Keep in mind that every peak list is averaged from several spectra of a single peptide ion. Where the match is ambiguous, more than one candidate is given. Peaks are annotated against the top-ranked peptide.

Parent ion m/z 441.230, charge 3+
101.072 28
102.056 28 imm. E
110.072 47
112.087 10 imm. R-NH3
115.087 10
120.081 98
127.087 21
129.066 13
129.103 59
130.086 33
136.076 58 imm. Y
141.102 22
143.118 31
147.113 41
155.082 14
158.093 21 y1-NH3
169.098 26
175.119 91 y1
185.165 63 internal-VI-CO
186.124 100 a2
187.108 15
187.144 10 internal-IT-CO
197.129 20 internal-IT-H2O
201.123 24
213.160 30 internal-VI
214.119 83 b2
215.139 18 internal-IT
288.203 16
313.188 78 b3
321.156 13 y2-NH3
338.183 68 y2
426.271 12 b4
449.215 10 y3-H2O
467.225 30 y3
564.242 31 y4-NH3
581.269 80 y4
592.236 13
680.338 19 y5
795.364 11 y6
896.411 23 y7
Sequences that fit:
1. NVVITDVNEYR 99%
Calculated mass: 1320.6674 Da | Share of listed intensity explained: 64% | Bond coverage: 9 of 10 | Protein match: L-threonine 3-dehydrogenase (tdh, P07913) | Taxon: Escherichia coli | Order taken from the database: N1-V2

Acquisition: Sample species: Escherichia coli. Dissociation method: HCD.